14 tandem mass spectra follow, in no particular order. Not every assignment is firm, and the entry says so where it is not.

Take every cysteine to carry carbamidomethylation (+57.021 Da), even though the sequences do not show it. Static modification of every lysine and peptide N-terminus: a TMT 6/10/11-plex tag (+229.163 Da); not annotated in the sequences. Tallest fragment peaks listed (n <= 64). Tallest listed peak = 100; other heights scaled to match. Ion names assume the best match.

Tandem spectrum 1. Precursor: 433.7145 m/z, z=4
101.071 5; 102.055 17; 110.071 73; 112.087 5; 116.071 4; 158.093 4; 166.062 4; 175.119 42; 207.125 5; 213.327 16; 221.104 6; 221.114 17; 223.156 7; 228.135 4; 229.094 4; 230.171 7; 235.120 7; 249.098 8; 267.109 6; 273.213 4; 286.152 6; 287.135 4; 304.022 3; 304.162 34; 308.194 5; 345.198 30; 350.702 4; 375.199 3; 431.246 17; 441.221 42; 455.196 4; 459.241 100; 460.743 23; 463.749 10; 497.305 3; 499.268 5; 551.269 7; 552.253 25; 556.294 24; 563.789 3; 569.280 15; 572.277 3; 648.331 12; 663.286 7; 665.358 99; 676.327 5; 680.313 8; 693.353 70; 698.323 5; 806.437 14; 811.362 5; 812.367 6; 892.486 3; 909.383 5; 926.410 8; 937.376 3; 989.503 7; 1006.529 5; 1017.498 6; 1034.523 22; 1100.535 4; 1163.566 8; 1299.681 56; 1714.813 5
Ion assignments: {"175.119": "y_1", "304.162": "y_2", "441.221": "y_3", "221.114": "y_3²⁺", "569.280": "y_4", "698.323": "y_5", "812.367": "y_6", "926.410": "y_7", "345.198": "b_1", "459.241": "b_2", "556.294": "b_3", "693.353": "b_4", "806.437": "b_5", "460.743": "b_6²⁺", "1034.523": "b_7", "1163.566": "b_8", "158.093": "y_1-NH3", "286.152": "y_2-H2O", "287.135": "y_2-NH3", "551.269": "y_4-H2O", "552.253": "y_4-NH3", "680.313": "y_5-H2O", "909.383": "y_7-NH3", "455.196": "y_7-NH3²⁺", "676.327": "b_4-NH3", "1017.498": "b_7-NH3", "431.246": "a_2", "665.358": "a_4", "1006.529": "a_7", "207.125": "int. PH-CO", "228.135": "int. IN", "229.094": "int. NN", "235.120": "int. PH", "249.098": "int. HE-H2O", "267.109": "int. HE", "101.071": "imm Q", "102.055": "imm E", "110.071": "imm H", "112.087": "imm R-NH3", "230.171": "cleaved tag"}
Putative IDs: {"DNPHINNEQHER": "99%"}
Theoretical neutral mass: 1730.8287 Da
Mass error: +0.1 ppm
Protein match: Isoform 2 of Coiled-coil domain-containing protein 50 (CCDC50, Q8IVM0-2)

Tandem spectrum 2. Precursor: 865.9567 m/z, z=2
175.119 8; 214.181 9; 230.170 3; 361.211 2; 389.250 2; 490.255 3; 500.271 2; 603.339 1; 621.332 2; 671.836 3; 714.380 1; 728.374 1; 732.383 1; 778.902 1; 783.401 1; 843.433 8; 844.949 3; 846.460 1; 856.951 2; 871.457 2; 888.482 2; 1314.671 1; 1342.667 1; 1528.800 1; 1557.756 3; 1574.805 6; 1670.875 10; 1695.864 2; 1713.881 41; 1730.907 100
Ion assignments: {"175.119": "y_1", "389.250": "y_3", "843.433": "y_8", "500.271": "y_9²⁺", "621.332": "y_11²⁺", "361.211": "b_1", "490.255": "b_2", "603.339": "b_3", "732.383": "b_4", "888.482": "b_5", "1342.667": "b_10", "671.836": "b_10²⁺", "728.374": "b_11²⁺", "778.902": "b_12²⁺", "871.457": "b_5-NH3", "1314.671": "a_10", "856.951": "precursor-H2O²⁺", "1730.907": "precursor", "230.170": "cleaved tag"}
Putative IDs: {"MELERPGGNEITR": "99%"}
Theoretical neutral mass: 1729.8984 Da
Mass error: +0.3 ppm
Protein match: Fibrinogen alpha chain (FGA, P02671)

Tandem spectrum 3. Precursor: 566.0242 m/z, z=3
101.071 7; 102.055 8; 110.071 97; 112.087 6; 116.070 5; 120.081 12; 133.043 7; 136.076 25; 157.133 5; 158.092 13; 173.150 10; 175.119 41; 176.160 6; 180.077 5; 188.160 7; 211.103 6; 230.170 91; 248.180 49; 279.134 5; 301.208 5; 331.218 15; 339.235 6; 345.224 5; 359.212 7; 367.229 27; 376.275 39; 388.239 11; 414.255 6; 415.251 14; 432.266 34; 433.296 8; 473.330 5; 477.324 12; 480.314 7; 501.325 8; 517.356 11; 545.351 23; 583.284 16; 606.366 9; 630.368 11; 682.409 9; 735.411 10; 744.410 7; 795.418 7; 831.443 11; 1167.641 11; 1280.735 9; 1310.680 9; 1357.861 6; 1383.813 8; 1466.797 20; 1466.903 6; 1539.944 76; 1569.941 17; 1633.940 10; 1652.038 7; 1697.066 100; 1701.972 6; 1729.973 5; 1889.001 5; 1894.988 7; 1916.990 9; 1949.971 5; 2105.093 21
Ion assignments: {"376.275": "y_1", "359.212": "b_1", "331.218": "a_1", "432.266": "a_2", "102.055": "imm E", "120.081": "imm F", "230.170": "cleaved tag"}
Putative IDs: {"ETAATFLKK": "45%", "PSLTVTPRRLGLR at M+1": "5%"}

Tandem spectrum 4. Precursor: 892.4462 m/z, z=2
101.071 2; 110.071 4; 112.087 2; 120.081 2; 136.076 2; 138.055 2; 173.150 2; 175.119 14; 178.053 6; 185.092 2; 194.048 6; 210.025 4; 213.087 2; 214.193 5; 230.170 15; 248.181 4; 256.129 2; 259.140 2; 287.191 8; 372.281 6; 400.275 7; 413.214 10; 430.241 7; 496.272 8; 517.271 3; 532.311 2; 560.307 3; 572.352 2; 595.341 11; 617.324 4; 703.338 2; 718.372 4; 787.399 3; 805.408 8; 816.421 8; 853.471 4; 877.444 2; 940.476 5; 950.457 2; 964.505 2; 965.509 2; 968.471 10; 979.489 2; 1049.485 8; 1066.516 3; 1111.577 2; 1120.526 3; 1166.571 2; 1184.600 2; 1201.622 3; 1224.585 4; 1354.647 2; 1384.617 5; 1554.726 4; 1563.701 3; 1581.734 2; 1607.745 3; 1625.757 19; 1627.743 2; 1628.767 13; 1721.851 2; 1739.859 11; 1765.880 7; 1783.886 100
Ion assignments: {"175.119": "y_1", "430.241": "y_4", "517.271": "y_5", "816.421": "y_8", "979.489": "y_9", "1066.516": "y_10", "1224.585": "y_12", "1384.617": "y_13", "287.191": "b_1", "400.275": "b_2", "560.307": "b_3", "617.324": "b_4", "718.372": "b_5", "805.408": "b_6", "968.471": "b_7", "1166.571": "b_9", "1354.647": "b_11", "259.140": "y_2-NH3", "413.214": "y_4-NH3", "1049.485": "y_10-NH3", "787.399": "b_6-H2O", "950.457": "b_7-H2O", "372.281": "a_2", "532.311": "a_3", "940.476": "a_7", "1783.886": "precursor", "256.129": "int. PGT", "112.087": "imm R-NH3", "136.076": "imm Y", "230.170": "cleaved tag"}
Putative IDs: {"GICGTSYPTTSPGTR": "99%"}
Theoretical neutral mass: 1782.8773 Da
Mass error: +0.3 ppm
Protein match: Desmoglein-3 (DSG3, P32926)

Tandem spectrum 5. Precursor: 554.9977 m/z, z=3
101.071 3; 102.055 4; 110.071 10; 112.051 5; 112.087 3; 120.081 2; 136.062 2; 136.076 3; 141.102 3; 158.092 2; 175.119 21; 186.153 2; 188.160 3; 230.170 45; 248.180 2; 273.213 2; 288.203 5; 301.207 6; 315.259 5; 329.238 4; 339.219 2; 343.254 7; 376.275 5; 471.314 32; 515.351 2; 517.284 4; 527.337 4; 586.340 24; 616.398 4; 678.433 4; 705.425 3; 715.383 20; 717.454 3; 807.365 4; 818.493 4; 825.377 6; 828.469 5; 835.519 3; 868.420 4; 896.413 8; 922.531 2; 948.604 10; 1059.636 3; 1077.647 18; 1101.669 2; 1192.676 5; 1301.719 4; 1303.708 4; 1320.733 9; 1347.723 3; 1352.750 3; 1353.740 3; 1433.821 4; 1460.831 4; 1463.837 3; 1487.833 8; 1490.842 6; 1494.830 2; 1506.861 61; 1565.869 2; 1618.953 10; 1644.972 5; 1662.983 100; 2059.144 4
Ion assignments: {"175.119": "y_1", "835.519": "y_5", "948.604": "y_6", "1077.647": "y_7", "1192.676": "y_8", "1320.733": "y_9", "343.254": "b_1", "471.314": "b_2", "586.340": "b_3", "715.383": "b_4", "828.469": "b_5", "158.092": "y_1-NH3", "515.351": "y_2-NH3", "616.398": "y_3-NH3", "818.493": "y_5-NH3", "1059.636": "y_7-H2O", "1303.708": "y_9-NH3", "315.259": "a_1", "1662.983": "precursor", "101.071": "imm Q", "102.055": "imm E", "112.087": "imm R-NH3", "230.170": "cleaved tag"}
Putative IDs: {"LQDELTTTKR": "99%"}
Theoretical neutral mass: 1661.9718 Da
Mass error: -0.3 ppm
Protein match: Protein phosphatase 1 regulatory subunit 21 (PPP1R21, Q6ZMI0)

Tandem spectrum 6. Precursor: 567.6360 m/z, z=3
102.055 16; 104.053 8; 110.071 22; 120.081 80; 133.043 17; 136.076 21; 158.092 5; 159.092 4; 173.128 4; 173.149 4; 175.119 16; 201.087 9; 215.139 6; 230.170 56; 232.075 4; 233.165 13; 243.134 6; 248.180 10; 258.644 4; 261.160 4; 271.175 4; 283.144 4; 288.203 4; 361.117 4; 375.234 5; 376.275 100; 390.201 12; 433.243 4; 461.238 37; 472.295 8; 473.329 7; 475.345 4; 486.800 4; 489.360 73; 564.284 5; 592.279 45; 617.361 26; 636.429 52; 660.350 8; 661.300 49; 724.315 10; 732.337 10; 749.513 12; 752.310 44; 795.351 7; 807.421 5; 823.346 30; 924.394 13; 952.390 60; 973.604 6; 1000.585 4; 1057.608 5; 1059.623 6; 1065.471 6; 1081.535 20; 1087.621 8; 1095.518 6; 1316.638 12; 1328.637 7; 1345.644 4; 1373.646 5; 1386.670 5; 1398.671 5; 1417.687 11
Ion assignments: {"376.275": "y_1", "489.360": "y_2", "636.429": "y_3", "749.513": "y_4", "390.201": "b_1", "461.238": "b_2", "592.279": "b_3", "752.310": "b_4", "823.346": "b_5", "952.390": "b_6", "1065.471": "b_7", "433.243": "a_2", "564.284": "a_3", "724.315": "a_4", "795.351": "a_5", "924.394": "a_6", "201.087": "int. AE", "215.139": "int. EL-CO", "232.075": "int. CA", "233.165": "int. LF-CO", "243.134": "int. EL", "261.160": "int. LF", "361.117": "int. CAE", "102.055": "imm E", "104.053": "imm M", "120.081": "imm F", "133.043": "imm C(cam)", "230.170": "cleaved tag"}
Putative IDs: {"CAMCAELFLK": "99%"}
Theoretical neutral mass: 1699.8865 Da
Mass error: -0.2 ppm
Protein match: Serine protease inhibitor Kazal-type 5 (SPINK5, Q9NQ38)

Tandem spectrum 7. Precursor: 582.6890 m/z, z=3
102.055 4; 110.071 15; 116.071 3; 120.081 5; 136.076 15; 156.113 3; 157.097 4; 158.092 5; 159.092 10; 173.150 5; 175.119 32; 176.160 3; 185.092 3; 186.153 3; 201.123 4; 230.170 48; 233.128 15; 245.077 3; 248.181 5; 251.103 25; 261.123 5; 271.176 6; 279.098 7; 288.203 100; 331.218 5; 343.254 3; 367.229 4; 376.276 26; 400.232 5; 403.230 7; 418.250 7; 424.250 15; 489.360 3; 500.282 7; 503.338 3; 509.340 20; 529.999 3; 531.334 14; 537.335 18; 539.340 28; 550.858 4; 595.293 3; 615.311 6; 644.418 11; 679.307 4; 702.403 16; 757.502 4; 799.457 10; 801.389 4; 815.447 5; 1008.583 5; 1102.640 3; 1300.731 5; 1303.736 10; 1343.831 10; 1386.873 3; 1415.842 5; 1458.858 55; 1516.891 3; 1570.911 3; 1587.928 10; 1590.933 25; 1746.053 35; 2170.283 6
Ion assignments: {"175.119": "y_1", "288.203": "y_2", "403.230": "y_3", "1102.640": "y_7", "1415.842": "y_10", "331.218": "b_1", "418.250": "b_2", "531.334": "b_3", "644.418": "b_4", "757.502": "b_5", "1343.831": "b_8", "1458.858": "b_9", "158.092": "y_1-NH3", "271.176": "y_2-NH3", "503.338": "a_3", "1746.053": "precursor", "230.170": "cleaved tag"}
Putative IDs: {"TSLILNKDDIR": "99%"}
Theoretical neutral mass: 1745.0453 Da
Mass error: -0.1 ppm
Protein match: E3 ubiquitin-protein ligase MYCBP2 (MYCBP2, O75592)

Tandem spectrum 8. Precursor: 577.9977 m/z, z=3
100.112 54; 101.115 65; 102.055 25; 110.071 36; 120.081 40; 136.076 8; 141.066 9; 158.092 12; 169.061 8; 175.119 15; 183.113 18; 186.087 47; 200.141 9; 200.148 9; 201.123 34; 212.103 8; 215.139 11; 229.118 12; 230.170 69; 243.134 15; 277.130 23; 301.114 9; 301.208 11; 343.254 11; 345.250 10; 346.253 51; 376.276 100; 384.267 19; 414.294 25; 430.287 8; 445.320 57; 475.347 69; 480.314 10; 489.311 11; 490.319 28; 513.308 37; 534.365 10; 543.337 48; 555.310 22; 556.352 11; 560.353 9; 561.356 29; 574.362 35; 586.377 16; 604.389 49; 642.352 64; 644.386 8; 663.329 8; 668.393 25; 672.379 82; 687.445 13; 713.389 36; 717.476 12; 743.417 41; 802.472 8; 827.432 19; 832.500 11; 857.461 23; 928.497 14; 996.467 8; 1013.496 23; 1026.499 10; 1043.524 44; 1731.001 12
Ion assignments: {"376.276": "y_1", "490.319": "y_2", "561.356": "y_3", "555.310": "b_3", "668.393": "b_4", "102.055": "imm E", "110.071": "imm H", "120.081": "imm F", "230.170": "cleaved tag"}
Putative IDs: {"HSTIFENLANK": "99%"}
Theoretical neutral mass: 1730.9721 Da
Mass error: -0.5 ppm
Protein match: Serotransferrin (TF, P02787)

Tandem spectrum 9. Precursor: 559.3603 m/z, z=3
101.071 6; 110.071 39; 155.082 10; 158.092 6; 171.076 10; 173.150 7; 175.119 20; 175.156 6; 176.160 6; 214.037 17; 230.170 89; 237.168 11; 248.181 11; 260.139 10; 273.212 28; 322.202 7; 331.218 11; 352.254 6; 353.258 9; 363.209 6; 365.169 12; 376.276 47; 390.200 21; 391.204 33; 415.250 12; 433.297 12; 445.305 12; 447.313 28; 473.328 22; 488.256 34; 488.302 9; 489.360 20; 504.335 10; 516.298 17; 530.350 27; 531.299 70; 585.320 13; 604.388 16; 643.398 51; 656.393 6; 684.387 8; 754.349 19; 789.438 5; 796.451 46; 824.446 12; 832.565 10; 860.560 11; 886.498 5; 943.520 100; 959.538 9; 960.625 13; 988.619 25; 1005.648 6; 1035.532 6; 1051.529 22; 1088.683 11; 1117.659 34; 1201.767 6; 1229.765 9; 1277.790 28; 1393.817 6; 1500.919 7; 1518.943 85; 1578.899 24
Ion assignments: {"376.276": "y_1", "447.313": "y_2", "331.218": "b_1", "860.560": "b_4", "988.619": "b_5", "1229.765": "b_7", "832.565": "a_4", "960.625": "a_5", "1201.767": "a_7", "101.071": "imm Q", "230.170": "cleaved tag"}
Putative IDs: {"TKTAQQIAK": "90%"}
Theoretical neutral mass: 1675.0601 Da
Mass error: -0.6 ppm
Protein match: RNA-binding protein 10 (RBM10, P98175)

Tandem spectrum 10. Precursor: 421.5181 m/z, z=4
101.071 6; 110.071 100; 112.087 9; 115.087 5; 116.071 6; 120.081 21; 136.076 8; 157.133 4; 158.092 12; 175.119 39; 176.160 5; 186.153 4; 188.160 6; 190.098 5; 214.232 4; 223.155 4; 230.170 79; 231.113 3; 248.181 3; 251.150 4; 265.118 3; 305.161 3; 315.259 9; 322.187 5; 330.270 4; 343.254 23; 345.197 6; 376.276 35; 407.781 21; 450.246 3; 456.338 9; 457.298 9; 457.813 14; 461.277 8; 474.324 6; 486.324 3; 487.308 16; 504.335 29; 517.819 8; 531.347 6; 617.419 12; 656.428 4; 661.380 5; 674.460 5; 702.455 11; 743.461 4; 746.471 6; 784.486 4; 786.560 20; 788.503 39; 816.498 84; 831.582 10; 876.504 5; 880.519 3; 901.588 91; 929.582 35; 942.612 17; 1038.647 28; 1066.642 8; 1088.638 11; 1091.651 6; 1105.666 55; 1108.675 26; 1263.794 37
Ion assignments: {"376.276": "y_1", "504.335": "y_2", "617.419": "y_3", "345.197": "b_1", "702.455": "b_2", "816.498": "b_3", "929.582": "b_4", "1066.642": "b_5", "486.324": "y_2-H2O", "487.308": "y_2-NH3", "674.460": "a_2", "788.503": "a_3", "901.588": "a_4", "1038.647": "a_5", "101.071": "imm Q", "110.071": "imm H", "230.170": "cleaved tag"}
Putative IDs: {"DKNLHLQK": "99%"}
Theoretical neutral mass: 1682.0448 Da
Mass error: -0.9 ppm
Protein match: Rootletin (CROCC, Q5TZA2)

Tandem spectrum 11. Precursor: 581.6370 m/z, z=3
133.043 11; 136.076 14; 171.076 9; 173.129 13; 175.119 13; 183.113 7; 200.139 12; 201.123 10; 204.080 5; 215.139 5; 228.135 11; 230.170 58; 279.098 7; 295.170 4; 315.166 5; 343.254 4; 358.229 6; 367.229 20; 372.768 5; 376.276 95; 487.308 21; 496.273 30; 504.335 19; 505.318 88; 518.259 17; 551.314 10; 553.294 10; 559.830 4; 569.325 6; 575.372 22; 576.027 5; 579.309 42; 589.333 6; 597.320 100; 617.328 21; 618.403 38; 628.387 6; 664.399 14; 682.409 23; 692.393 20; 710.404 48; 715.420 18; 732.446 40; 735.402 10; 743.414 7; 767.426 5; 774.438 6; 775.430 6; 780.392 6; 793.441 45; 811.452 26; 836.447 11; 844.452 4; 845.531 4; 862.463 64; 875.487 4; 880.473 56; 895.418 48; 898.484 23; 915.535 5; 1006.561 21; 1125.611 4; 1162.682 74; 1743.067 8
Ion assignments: {"376.276": "y_1", "504.335": "y_2", "575.372": "y_3", "735.402": "y_4", "358.229": "b_1", "518.259": "b_2", "617.328": "b_3", "780.392": "b_4", "895.418": "b_5", "487.308": "y_2-NH3", "589.333": "a_3", "133.043": "imm C(cam)", "136.076": "imm Y", "230.170": "cleaved tag"}
Putative IDs: {"QCVYDLCAQK": "99%"}
Theoretical neutral mass: 1741.8897 Da
Mass error: -0.3 ppm
Protein match: IgGFc-binding protein (FCGBP, Q9Y6R7)

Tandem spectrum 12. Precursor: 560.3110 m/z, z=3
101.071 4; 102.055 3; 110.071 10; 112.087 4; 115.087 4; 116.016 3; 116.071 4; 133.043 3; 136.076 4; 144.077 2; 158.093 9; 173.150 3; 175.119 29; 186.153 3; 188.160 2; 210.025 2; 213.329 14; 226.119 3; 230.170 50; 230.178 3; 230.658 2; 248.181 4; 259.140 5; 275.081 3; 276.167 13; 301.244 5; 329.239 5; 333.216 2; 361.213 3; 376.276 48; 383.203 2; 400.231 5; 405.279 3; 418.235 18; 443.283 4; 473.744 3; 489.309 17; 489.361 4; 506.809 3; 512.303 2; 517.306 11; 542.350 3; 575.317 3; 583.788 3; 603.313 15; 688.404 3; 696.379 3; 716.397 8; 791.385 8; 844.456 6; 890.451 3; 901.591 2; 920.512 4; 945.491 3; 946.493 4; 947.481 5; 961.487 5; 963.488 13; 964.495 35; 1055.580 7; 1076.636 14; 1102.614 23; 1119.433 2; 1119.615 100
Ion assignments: {"376.276": "y_1", "418.235": "y_4²⁺", "329.239": "b_1", "443.283": "b_2", "603.313": "b_3", "716.397": "b_4", "844.456": "b_5", "301.244": "a_1", "575.317": "a_3", "688.404": "a_4", "101.071": "imm Q", "133.043": "imm C(cam)", "230.170": "cleaved tag"}
Putative IDs: {"VNCIQWICK": "98%"}
Theoretical neutral mass: 1677.9100 Da
Mass error: +0.7 ppm
Protein match: Elongator complex protein 2 (ELP2, Q6IA86)

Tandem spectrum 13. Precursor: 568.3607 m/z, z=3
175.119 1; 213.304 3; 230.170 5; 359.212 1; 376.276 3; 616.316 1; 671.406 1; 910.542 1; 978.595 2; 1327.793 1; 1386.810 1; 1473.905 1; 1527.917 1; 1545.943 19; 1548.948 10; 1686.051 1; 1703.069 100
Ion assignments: {"376.276": "y_1", "359.212": "b_1", "616.316": "b_3", "1327.793": "b_7", "1703.069": "precursor", "230.170": "cleaved tag"}
Putative IDs: {"EQELLKQK": "90%"}
Theoretical neutral mass: 1702.0598 Da
Mass error: +0.3 ppm
Protein match: Guanylate-binding protein 6 (GBP6, Q6ZN66)

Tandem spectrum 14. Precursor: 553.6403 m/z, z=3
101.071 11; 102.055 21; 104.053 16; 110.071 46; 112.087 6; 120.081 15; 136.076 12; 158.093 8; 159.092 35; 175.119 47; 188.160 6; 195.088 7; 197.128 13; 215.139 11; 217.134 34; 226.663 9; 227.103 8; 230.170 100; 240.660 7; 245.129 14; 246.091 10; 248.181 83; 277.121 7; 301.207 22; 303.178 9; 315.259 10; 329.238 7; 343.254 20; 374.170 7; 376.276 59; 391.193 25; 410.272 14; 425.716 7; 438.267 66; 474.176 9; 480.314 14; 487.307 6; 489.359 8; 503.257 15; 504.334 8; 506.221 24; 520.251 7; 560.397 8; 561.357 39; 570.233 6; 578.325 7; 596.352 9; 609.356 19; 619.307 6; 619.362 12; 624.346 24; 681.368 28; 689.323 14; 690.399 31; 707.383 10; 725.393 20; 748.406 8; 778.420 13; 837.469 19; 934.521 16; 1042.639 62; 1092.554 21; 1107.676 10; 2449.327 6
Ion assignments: {"376.276": "y_1", "504.334": "y_2", "561.357": "y_3", "690.399": "y_4", "837.469": "y_5", "934.521": "y_6", "301.207": "b_1", "438.267": "b_2", "624.346": "b_3", "725.393": "b_4", "487.307": "y_2-NH3", "707.383": "b_4-H2O", "410.272": "a_2", "596.352": "a_3", "374.170": "int. PFE", "101.071": "imm Q", "102.055": "imm E", "110.071": "imm H", "120.081": "imm F", "159.092": "imm W", "230.170": "cleaved tag"}
Putative IDs: {"AHWTPFEGQK": "99%"}
Theoretical neutral mass: 1657.8982 Da
Mass error: +0.5 ppm
Protein match: Multifunctional protein CAD (CAD, P27708)

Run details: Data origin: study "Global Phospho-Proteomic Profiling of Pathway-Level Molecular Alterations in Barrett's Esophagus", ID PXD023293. Taxonomy: Homo sapiens. The sample was digested using trypsin. Analysis was carried out on Q Exactive HF-X. Peaks come from MaxQuant's processed lists, in which most multiply charged fragments are given as 1+.